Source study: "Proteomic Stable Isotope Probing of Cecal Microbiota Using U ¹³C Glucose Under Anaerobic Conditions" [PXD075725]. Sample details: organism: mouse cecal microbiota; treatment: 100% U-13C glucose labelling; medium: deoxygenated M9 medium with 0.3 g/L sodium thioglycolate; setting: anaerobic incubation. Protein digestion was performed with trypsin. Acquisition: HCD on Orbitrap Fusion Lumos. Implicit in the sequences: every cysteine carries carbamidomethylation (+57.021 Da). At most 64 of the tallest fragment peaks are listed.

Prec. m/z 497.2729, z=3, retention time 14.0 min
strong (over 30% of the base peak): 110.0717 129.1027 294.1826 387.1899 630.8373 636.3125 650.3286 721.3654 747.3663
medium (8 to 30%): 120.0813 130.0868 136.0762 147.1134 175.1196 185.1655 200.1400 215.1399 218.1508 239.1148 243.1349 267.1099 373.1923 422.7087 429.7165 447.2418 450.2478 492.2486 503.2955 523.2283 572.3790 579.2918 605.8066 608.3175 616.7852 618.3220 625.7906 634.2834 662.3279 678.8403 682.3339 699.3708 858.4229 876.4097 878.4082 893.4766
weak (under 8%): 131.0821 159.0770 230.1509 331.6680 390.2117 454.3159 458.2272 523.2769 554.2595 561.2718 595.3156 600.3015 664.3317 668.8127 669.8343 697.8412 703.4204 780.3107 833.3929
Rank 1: TKADQDKMGLALAK [90%]
Elemental formula: C63H112N18O21S; Bonds covered: 6 of 13; Observed mass: 1488.797 Da
Explained peaks: y1-H2O = 129.10; y1-NH3 = 130.09; y1 = 147.11; y2-H2O = 200.14; y2 = 218.15; b2 = 230.15; y6 = 572.38; y11^2 = 595.32; y12^2 = 630.84; y7 = 703.42